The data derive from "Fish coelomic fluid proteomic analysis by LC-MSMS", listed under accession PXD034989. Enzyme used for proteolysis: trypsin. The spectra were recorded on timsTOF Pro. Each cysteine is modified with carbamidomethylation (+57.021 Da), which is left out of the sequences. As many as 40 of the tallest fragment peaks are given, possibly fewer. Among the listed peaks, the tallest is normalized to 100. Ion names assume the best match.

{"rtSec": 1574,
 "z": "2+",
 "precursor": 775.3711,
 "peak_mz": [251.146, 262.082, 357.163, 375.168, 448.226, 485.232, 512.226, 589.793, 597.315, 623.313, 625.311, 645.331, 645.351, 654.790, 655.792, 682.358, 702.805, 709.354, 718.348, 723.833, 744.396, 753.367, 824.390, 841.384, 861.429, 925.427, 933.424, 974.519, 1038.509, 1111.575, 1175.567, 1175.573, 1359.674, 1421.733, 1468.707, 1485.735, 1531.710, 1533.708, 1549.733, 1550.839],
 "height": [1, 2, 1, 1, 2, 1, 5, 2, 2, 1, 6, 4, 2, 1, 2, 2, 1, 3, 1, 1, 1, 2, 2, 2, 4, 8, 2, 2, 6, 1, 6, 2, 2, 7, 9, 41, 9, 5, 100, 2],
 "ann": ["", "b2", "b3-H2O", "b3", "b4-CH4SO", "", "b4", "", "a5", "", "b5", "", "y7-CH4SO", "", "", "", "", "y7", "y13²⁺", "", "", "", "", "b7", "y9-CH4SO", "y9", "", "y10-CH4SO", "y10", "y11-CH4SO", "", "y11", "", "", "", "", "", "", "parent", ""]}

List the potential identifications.
NM[+15.9949]LHITDTGVGM[+15.9949]TK
Certainty: firm